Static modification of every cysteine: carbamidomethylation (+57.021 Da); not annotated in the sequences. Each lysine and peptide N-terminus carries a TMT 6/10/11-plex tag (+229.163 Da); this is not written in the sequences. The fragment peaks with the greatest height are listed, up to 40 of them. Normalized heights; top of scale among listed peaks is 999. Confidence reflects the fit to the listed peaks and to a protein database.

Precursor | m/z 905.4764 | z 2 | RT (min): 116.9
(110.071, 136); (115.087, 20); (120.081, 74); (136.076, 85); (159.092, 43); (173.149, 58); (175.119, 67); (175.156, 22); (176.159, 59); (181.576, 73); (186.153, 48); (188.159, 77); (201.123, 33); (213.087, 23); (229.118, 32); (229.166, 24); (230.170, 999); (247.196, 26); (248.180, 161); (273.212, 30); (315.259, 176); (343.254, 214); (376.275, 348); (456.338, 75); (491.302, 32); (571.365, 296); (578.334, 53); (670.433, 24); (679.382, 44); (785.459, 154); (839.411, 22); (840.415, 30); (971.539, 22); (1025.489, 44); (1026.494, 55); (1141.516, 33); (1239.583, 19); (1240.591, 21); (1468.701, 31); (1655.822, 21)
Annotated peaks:
mz,ion
376.275,y1 +K
491.302,y2 +D
578.334,y3 +S
679.382,y4 +T
839.411,y5 +C
1025.489,y6 +W
1239.583,y8 +VD
343.254,b1 +I
456.338,b2 +L
571.365,b3 +D
670.433,b4 +V
785.459,b5 +D
971.539,b6 +W
315.259,a1
201.123,LD-CO internal
229.118,LD internal
159.092,immonium W
230.170,intact tag
1026.494,y6 M+1
1240.591,y8 M+1
Top hit: ILDVDWCTSDK, probability 0.99
Chemical formula: C74[13C]8H130N16[15N]2O25S
Calculated mass: 1808.9384 Da
Explained intensity: 71%
Neutral mass: 1808.938 Da

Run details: Species: Mus musculus. Sample details: strain: C57BL/6J background; material: hippocampus; time: postnatal day 20; extract: total proteome (phospho-enrichment flow-through), high-pH reversed-phase fraction; tmt mix: 5 control and 5 Ndr1/2 double knockout hippocampi; fraction: high-pH fraction 4. Proteins were cut into peptides with trypsin. Fragmentation by HCD; spectra measured on Orbitrap Eclipse.